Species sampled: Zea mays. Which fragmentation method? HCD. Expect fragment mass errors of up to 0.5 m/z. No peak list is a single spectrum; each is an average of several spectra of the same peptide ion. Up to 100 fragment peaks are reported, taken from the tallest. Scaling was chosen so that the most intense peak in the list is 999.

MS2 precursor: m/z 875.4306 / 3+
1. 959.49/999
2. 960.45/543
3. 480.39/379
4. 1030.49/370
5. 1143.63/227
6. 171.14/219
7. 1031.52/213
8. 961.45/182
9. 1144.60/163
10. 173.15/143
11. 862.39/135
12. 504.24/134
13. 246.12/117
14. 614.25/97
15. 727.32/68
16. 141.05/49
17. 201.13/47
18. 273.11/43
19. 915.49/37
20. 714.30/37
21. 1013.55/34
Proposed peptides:
1. VATPANWKPGEC(cam)AVIAPGVSDEEAR | 0.90
Modified residues: carbamidomethylation on C12
Molecular formula: C113H178N32O38S
Calculated mass: 2623.2701 Da
Protein match: 1-Cys peroxiredoxin PER1 (PER1, A2SZW8)
Residues whose order the peaks leave open: V1-A2, T3-V14, G18-D21, A24-R25
Fragment annotation:
b2 171.14
y2 246.12
y9 2+ 480.39
y4 504.24
y8 862.39
y9 959.49
y9 iso1 960.45
y10-NH3 1013.55
y10 1030.49
y10 iso1 1031.52
y11 1143.63
y11 iso1 1144.60